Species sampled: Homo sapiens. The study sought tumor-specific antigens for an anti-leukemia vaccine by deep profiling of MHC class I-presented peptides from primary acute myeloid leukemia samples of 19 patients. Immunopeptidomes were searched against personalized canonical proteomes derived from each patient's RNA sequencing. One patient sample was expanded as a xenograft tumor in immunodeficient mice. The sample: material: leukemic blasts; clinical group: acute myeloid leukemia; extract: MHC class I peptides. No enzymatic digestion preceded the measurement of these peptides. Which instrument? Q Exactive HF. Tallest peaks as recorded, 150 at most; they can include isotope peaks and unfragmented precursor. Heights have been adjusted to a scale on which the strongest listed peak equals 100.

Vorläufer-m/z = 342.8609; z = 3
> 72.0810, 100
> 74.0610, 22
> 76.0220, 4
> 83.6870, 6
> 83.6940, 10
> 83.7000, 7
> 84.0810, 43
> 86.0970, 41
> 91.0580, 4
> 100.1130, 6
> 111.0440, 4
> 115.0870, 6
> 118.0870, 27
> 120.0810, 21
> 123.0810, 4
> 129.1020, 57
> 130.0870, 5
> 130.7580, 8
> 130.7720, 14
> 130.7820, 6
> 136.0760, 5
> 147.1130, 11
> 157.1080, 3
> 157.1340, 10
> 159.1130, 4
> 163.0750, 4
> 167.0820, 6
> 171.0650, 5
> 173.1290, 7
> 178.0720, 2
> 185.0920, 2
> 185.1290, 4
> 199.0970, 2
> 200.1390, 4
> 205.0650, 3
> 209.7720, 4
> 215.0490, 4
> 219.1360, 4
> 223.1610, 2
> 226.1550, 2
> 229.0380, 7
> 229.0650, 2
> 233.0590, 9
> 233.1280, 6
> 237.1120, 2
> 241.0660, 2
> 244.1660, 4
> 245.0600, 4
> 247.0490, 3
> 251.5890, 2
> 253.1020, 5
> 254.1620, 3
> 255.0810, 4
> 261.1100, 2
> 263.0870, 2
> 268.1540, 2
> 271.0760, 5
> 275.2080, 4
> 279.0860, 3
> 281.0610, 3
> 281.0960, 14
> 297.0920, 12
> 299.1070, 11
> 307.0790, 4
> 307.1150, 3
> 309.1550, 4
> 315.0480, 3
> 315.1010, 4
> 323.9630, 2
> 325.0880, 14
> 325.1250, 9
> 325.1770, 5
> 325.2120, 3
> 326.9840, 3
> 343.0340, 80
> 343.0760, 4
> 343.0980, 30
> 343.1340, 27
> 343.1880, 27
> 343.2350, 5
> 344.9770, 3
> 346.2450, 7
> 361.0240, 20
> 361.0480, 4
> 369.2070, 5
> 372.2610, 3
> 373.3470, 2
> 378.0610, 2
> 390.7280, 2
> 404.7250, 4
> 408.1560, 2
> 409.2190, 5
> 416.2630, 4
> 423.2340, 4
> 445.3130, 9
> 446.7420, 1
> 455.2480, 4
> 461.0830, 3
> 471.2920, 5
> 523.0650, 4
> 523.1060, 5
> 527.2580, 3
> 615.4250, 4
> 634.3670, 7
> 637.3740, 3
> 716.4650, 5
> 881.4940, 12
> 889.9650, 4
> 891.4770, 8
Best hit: RPRPTEATV
P(correct): 95%
Not ruled out: none in contention
Modified residues: none; Chemical formula: C43H75N15O14; Calculated monoisotopic mass: 1025.5618 Da; Backbone bonds with an ion: 4 of 8; Protein match: Rho GTPase-activating protein 45 (ARHGAP45, Q92619); Residues: 940-948; Taxon: Homo sapiens; Order not fixed by the main ion series: R1-P2, R3-E6
Assigned peaks: 118.0870 y1, 219.1360 y2, 254.1620 b2, 369.2070 b6 2+, 404.7250 b7 2+, 455.2480 b8 2+, 891.4770 b8-H2O, 446.7420 b8-NH3 2+, 72.0810 imm V, 74.0610 imm T